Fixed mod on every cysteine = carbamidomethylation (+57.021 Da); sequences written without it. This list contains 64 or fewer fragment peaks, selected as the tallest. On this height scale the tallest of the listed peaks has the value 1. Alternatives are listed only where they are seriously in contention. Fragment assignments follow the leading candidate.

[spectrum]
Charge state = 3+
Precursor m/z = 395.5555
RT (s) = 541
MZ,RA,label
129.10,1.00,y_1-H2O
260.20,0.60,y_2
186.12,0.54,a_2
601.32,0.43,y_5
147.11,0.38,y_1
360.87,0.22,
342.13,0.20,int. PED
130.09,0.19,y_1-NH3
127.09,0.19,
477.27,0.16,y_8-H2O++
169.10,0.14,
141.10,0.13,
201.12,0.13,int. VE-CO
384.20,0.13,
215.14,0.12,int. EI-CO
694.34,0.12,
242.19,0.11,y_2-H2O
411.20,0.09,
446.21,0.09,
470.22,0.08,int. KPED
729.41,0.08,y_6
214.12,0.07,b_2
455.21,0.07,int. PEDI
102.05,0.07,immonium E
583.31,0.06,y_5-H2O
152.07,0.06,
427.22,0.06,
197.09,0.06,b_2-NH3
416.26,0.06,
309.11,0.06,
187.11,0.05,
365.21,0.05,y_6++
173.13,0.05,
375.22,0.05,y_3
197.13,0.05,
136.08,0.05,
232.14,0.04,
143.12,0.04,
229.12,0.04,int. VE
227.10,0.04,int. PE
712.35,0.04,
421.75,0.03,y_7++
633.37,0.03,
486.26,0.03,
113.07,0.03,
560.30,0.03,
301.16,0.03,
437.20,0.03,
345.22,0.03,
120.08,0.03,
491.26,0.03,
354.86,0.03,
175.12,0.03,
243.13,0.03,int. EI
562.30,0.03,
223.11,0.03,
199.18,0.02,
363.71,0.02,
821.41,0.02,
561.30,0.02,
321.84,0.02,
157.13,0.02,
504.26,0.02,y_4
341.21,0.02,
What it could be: {"NVEIKPEDIK": 0.99}
Molecular formula: C52H89N13O18
Calculated mass: 1183.6449 Da
Error: -0.2 ppm
Intensity explained: 68%
Bonds covered: 8 of 9
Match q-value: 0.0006
From protein: Vesicle-fusing ATPase (nsfA, Q75JI3)
Taxon: Dictyostelium discoideum
Measured neutral mass: 1183.645 Da
Order taken from the database: N1-V2

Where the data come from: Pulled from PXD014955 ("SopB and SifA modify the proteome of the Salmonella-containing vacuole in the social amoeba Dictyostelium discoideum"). The study covers Dictyostelium discoideum and Salmonella enterica subsp. enterica serovar Typhimurium str. 14028S. Vacuole-enriched fractions run on NuPAGE 4-12% gel, each lane cut into 10 slices, reduced, alkylated, in-gel trypsin digestion, C18 desalting; nano-LC (EASY-nLC 1000, 15 cm C18, 30 min gradient) on Q Exactive Plus, DDA top-10 HCD. Sample details: fraction: gel slice 4. enzyme=trypsin. Which fragmentation method? HCD.